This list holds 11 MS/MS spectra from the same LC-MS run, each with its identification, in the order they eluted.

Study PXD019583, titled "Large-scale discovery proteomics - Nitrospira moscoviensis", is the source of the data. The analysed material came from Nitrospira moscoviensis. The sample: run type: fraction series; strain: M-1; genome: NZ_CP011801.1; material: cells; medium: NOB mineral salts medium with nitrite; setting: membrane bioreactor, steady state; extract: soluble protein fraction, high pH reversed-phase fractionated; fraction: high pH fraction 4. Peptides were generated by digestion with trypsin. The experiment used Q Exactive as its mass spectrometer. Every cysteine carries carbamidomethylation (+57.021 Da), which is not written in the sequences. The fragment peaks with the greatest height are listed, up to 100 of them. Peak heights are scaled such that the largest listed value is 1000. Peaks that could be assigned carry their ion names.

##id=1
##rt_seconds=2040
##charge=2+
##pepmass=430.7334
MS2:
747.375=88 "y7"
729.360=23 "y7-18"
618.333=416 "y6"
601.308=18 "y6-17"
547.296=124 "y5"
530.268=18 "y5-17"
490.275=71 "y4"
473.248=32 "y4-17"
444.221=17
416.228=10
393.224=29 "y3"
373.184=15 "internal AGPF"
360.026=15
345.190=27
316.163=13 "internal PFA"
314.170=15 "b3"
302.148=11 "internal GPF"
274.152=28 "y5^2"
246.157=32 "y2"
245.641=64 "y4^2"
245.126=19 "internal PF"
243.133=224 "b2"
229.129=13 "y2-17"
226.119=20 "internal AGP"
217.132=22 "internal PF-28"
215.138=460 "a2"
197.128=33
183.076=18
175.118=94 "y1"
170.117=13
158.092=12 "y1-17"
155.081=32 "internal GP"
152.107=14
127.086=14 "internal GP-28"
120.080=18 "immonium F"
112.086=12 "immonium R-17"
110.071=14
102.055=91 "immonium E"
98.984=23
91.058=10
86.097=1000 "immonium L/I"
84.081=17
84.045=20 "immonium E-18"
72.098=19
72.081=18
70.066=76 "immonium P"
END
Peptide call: LEAGPFAR, almost certain, 99%
Modifications: none
Elemental formula: C39H61N11O11
Bond coverage: 7 of 7
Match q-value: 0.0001
Precursor neutral mass: 859.452 Da
Order not shown by the fragments: none

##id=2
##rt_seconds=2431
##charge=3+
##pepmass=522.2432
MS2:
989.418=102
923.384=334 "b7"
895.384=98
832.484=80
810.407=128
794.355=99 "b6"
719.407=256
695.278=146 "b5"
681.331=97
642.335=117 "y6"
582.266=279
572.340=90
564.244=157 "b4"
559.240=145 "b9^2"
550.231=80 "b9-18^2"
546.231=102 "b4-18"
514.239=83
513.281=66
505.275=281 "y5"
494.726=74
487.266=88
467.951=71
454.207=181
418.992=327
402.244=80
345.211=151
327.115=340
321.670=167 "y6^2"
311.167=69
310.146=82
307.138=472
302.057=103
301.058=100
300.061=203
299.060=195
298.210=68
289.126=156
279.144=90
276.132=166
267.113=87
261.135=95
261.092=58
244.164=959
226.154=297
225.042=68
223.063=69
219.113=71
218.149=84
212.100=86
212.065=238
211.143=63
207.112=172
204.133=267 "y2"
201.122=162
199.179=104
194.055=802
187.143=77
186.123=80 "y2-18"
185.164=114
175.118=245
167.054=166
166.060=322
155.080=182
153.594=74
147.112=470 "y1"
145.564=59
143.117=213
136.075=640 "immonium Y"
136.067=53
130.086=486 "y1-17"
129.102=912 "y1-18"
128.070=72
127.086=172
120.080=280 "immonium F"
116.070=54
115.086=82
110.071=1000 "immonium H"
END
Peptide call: EYRDMVEHGPFGK, almost certain, 99%
Modifications: none
Elemental formula: C69H101N19O21S
Bond coverage: 8 of 12
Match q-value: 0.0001
Precursor neutral mass: 1563.708 Da
Order not shown by the fragments: E1-D4, P10-F11

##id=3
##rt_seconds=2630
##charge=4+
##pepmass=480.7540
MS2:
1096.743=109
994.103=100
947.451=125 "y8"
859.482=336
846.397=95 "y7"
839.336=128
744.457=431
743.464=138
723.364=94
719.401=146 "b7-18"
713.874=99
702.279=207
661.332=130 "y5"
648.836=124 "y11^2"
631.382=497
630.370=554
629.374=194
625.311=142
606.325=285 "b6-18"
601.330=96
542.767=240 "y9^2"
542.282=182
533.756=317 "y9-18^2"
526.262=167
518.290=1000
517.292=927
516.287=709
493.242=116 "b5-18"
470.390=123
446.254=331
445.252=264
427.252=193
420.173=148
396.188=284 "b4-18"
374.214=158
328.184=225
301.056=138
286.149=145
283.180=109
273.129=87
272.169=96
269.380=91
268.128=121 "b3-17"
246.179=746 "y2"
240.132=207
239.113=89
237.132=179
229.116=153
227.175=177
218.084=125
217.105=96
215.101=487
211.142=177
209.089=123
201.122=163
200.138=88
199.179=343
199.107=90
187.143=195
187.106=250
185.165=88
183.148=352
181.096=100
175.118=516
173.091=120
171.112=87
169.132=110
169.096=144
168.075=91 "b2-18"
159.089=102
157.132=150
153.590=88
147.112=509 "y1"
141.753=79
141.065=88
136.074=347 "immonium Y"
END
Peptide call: QGVEPLLVHTGQHYDVK, highly likely, 90%
Modifications: none
Elemental formula: C86H134N24O26
Bond coverage: 7 of 16
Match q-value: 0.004
Precursor neutral mass: 1918.987 Da
Order not shown by the fragments: Q1-L6, L7-V8, G11-Q12, H13-D15

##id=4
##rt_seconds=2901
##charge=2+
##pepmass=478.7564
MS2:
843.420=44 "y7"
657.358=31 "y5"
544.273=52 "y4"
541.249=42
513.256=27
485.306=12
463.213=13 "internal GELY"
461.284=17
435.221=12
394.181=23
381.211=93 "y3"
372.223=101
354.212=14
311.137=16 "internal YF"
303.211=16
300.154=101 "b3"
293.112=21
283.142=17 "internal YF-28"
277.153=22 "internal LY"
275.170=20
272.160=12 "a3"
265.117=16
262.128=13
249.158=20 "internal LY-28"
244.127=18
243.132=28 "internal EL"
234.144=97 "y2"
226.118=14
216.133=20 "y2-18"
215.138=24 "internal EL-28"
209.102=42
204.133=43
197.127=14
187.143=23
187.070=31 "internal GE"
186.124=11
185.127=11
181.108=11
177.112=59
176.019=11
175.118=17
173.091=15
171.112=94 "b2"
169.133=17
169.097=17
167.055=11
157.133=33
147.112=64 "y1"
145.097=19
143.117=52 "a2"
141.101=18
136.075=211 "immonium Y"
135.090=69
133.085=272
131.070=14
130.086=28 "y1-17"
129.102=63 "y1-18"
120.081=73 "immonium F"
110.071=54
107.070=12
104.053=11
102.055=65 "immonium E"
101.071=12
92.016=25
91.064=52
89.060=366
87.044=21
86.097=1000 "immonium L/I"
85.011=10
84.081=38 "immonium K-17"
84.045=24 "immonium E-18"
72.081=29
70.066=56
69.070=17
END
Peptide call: LGELYFSK, almost certain, 99%
Modifications: none
Elemental formula: C46H69N9O13
Bond coverage: 7 of 7
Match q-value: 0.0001
Precursor neutral mass: 955.498 Da
Order not shown by the fragments: none
Further peaks fit a co-eluting peptide: HAAGGFIYEIPAGK [z=3] - y2 at 204.133; b2 at 209.102; y3 at 275.170; y4 at 372.223; b5 at 394.181; y5 at 485.306; b6 at 541.249

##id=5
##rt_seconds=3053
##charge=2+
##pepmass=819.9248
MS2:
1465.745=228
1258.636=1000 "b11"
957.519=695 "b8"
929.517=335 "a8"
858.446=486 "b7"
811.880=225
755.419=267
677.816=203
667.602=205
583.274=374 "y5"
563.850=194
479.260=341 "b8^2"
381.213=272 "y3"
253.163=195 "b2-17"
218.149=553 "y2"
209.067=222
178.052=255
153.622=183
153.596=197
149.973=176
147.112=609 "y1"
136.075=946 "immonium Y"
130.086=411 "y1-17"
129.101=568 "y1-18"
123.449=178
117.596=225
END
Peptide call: LRELSCVVVSDYAK, highly likely, 90%
Modifications: only the fixed ones
Elemental formula: C71H119N19O23S
Bond coverage: 6 of 13
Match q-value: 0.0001
Precursor neutral mass: 1637.835 Da
Order not shown by the fragments: L1-V7, S10-D11

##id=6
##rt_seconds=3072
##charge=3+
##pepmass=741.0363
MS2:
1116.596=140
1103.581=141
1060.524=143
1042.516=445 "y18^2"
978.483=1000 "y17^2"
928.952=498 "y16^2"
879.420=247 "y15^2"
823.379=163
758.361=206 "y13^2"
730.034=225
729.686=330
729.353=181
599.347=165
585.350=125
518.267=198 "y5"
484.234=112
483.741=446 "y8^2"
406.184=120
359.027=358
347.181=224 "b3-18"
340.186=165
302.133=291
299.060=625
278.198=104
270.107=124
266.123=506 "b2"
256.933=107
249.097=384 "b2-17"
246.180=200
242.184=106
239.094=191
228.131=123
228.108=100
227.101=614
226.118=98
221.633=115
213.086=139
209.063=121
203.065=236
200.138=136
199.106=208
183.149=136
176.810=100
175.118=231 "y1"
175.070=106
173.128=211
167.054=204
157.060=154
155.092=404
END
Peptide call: HQVVLEAYSIDRYEASNAR, highly likely, 90%
Modifications: none
Elemental formula: C96H149N29O32
Bond coverage: 8 of 18
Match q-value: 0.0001
Precursor neutral mass: 2220.087 Da
Order not shown by the fragments: L5-E6, A7-D11, R12-E14, A15-A18

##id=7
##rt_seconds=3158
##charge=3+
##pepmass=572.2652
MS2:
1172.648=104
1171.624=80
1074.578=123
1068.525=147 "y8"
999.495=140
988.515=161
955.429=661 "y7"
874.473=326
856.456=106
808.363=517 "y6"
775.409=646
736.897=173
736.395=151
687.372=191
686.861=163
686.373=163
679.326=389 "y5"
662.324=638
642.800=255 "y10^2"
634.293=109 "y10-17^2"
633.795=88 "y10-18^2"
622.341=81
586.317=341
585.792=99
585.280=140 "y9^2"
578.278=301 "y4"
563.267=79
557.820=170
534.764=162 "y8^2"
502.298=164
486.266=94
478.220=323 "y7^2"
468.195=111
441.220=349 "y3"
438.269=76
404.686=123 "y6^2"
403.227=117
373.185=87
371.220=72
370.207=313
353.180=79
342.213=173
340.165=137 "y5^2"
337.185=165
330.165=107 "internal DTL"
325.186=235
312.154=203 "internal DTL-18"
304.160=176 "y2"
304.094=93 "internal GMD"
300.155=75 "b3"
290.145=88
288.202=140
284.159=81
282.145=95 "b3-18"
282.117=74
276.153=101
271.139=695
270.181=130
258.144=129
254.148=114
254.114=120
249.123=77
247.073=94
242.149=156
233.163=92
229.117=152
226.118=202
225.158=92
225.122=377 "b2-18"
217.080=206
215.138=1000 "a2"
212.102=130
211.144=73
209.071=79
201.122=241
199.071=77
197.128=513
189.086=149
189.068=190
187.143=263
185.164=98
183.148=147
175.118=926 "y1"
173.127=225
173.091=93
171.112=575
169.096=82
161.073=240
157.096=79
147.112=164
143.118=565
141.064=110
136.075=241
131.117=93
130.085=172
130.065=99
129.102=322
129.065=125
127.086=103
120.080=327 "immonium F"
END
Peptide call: ELGMDTLFETHHER, almost certain, 99%
Modifications: none
Elemental formula: C73H111N21O25S
Bond coverage: 11 of 13
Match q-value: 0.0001
Precursor neutral mass: 1713.774 Da
Order not shown by the fragments: E1-G3
Further peaks fit a co-eluting peptide: GLVAVTPPYKPALEEK [z=3] - y1 at 147.112; b2 at 171.112; b3 at 270.181; y2 at 276.153; y6 at 686.373; y9 at 1074.578; y10 at 1171.624

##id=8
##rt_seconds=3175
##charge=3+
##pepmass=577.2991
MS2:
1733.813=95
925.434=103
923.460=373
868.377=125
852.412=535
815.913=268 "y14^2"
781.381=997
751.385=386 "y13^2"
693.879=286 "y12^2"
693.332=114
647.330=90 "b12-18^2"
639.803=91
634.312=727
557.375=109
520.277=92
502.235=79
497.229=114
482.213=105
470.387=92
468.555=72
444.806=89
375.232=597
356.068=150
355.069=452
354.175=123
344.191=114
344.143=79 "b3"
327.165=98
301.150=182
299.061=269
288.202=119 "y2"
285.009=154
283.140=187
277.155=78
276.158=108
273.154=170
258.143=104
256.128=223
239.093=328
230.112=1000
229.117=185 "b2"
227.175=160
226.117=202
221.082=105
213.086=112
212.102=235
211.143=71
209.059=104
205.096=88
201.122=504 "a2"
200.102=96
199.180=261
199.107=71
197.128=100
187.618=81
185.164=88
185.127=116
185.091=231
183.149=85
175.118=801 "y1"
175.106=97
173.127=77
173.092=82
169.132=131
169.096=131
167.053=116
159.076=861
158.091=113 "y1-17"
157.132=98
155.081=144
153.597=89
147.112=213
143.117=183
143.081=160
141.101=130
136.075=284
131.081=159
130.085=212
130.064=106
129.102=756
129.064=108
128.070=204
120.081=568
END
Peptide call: VEDLERPQLSSGMLR, highly likely, 90%
Modifications: none
Elemental formula: C72H124N22O25S
Bond coverage: 5 of 14
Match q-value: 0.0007
Precursor neutral mass: 1728.875 Da
Order not shown by the fragments: L4-M13

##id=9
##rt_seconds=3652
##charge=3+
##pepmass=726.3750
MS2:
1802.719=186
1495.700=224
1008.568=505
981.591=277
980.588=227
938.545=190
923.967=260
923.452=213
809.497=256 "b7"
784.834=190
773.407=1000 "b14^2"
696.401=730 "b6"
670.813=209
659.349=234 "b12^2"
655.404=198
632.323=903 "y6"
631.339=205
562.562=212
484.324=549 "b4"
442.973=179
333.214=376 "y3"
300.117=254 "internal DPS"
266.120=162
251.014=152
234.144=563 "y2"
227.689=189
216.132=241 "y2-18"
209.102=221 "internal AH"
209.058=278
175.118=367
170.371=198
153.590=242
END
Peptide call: RLTIPDLQAHDGLDPSDVSK, highly likely, 90%
Modifications: none
Elemental formula: C93H153N27O33
Bond coverage: 7 of 19
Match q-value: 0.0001
Precursor neutral mass: 2176.103 Da
Order not shown by the fragments: R1-I4, P5-D6, Q8-G12, L13-D14, P15-D17, S19-K20

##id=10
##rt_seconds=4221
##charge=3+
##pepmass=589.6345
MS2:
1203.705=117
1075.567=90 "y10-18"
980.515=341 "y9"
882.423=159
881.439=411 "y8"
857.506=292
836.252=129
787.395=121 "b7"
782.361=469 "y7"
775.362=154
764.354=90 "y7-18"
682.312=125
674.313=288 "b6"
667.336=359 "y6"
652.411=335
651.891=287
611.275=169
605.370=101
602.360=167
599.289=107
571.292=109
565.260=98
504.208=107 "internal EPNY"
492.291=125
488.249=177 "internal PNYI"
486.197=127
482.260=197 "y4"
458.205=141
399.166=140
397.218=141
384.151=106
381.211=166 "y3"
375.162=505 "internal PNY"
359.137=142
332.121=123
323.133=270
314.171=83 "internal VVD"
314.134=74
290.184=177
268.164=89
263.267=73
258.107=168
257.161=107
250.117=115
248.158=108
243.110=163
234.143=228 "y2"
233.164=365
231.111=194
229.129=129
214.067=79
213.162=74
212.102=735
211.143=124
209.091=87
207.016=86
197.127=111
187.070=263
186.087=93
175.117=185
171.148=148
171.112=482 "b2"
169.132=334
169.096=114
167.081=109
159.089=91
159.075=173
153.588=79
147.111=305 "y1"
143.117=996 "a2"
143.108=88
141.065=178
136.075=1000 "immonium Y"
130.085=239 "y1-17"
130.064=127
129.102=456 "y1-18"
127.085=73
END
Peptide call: GLEPNYIVVDGQTFSK, almost certain, 99%
Modifications: none
Elemental formula: C80H123N19O26
Bond coverage: 10 of 15
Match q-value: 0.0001
Precursor neutral mass: 1765.882 Da
Order not shown by the fragments: G1-L2, E3-Y6, G11-Q12

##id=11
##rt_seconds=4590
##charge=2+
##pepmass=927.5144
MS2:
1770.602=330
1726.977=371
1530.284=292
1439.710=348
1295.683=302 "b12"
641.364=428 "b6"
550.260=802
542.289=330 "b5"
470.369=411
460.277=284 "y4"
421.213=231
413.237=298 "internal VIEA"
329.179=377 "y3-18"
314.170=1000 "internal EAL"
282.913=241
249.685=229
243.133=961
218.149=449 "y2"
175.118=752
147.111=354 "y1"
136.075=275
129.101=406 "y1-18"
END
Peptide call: KGQEVVLNEALNVIEAK, highly likely, 90%
Modifications: none
Elemental formula: C81H140N22O27
Bond coverage: 6 of 16
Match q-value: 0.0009
Precursor neutral mass: 1853.014 Da
Order not shown by the fragments: K1-V5, L7-N12, I14-E15